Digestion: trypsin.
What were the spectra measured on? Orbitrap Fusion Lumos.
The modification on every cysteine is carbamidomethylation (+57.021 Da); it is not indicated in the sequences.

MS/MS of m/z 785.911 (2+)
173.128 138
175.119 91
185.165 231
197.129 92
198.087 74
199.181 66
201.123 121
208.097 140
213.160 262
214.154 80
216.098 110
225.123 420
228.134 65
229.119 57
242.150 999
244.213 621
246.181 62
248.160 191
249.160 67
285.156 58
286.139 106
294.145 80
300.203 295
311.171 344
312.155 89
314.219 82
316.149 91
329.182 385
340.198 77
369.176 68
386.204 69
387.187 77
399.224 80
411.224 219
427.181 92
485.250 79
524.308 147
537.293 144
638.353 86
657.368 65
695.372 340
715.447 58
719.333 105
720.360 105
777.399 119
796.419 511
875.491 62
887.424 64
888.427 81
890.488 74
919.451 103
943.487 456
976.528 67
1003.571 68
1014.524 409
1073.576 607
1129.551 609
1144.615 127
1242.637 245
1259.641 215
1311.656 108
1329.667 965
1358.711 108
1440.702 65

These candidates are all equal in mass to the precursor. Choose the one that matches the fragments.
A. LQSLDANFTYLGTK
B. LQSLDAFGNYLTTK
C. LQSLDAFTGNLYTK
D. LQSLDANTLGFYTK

Pick C, LQSLDAFTGNLYTK.

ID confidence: high, 99%
Peak identities: internal SL-CO (173.128), internal QS-H2O (198.087), internal SL (201.123), a(2) (214.154), internal QS (216.098), b(2)-NH3 (225.123), internal NL (228.134), internal LD (229.119), b(2) (242.150), y(2) (248.160), internal GNL (285.156), b(3)-H2O (311.171), b(3)-NH3 (312.155), internal SLD (316.149), b(3) (329.182), internal TGNL (386.204), internal SLDA (387.187), y(3) (411.224), y(4) (524.308), y(5) (638.353), y(6) (695.372), y(13)-H2O^2 (720.360), prec-NH3^2 (777.399), y(7) (796.419), y(8) (943.487), y(9) (1014.524), y(10) (1129.551), y(11) (1242.637), y(12)-H2O (1311.656), y(12) (1329.667), y(13)-NH3 (1440.702)
Probable second peptide in the scan: VLVDAPCTGLGIISR/2 at m/z 785.94, with y(1) (175.119), b(2) (213.160), y(7) (715.447), y(9) (976.528), y(10) (1073.576), y(11) (1144.615), y(12) (1259.641), y(13) (1358.711)